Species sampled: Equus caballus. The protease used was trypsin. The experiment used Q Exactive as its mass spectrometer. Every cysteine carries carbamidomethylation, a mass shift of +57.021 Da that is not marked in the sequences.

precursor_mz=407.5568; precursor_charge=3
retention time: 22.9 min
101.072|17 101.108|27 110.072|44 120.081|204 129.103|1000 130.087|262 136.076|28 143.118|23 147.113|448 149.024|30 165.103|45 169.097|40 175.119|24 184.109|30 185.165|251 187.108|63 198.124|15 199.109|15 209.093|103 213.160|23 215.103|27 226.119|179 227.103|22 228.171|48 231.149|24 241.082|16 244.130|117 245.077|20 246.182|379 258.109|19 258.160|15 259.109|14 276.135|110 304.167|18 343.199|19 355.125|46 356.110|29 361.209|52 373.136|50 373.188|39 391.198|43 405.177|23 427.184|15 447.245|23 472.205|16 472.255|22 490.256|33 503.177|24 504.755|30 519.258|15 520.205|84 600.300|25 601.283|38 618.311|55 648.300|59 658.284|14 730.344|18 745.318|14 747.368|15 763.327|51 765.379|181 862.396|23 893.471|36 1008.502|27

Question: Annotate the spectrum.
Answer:
147.11	y(1)
246.18	y(2)
361.21	y(3)
490.26	y(4)
618.31	y(5)
765.38	y(6)
893.47	y(7)
447.25	y(7)^2
1008.50	y(8)
504.76	y(8)^2
213.16	b(2)
129.10	y(1)-H2O
130.09	y(1)-NH3
228.17	y(2)-H2O
343.20	y(3)-H2O
600.30	y(5)-H2O
601.28	y(5)-NH3
747.37	y(6)-H2O
185.17	a(2)
187.11	internal-VD-CO
215.10	internal-VD
244.13	internal-DK
245.08	internal-ED
258.11	internal-QE
276.14	internal-FQ
355.13	internal-QED-H2O
373.14	internal-QED
391.20	internal-DKF
405.18	internal-FQE
472.21	internal-QEDV
519.26	internal-DKFQ
520.21	internal-FQED
101.07	imm. Q
101.11	imm. K
120.08	imm. F

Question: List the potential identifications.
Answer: LVDKFQEDVK (0.99)

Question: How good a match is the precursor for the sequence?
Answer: The error is +3.0 ppm, given a calculated m/z of 407.5556.

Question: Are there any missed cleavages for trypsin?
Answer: 1 left uncut: after K4.